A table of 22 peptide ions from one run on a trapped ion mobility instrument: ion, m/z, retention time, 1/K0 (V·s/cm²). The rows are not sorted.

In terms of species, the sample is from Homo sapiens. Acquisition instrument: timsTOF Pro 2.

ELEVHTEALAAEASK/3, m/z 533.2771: 52.8 min, 1/K0 0.865
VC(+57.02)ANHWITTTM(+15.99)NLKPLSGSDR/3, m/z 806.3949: 59.1 min, 1/K0 1.031
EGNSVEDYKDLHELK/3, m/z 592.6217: 45.2 min, 1/K0 0.865
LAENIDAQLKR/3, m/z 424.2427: 43.6 min, 1/K0 0.770
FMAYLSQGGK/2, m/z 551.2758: 53.1 min, 1/K0 0.902
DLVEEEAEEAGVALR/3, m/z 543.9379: 78.6 min, 1/K0 0.855
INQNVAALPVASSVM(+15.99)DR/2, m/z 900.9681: 62.0 min, 1/K0 1.135
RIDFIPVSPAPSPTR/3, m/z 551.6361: 64.8 min, 1/K0 0.816
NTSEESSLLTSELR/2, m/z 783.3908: 62.9 min, 1/K0 1.048
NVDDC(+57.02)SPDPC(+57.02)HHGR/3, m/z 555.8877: 27.7 min, 1/K0 0.797
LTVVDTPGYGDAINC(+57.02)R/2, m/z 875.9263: 62.2 min, 1/K0 1.099
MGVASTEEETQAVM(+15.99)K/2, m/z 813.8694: 43.9 min, 1/K0 1.071
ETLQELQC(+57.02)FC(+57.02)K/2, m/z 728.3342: 61.7 min, 1/K0 1.012
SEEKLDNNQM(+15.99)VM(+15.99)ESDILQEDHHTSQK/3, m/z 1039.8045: 42.9 min, 1/K0 1.177
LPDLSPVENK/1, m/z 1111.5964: 56.1 min, 1/K0 1.419
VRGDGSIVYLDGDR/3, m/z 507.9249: 50.1 min, 1/K0 0.813
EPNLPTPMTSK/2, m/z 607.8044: 53.4 min, 1/K0 0.943
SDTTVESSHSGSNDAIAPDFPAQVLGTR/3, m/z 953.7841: 73.8 min, 1/K0 1.018
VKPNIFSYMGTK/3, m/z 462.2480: 60.6 min, 1/K0 0.803
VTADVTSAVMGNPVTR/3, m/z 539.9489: 62.6 min, 1/K0 0.878
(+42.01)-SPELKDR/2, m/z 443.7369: 34.5 min, 1/K0 0.814
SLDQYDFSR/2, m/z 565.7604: 52.3 min, 1/K0 0.896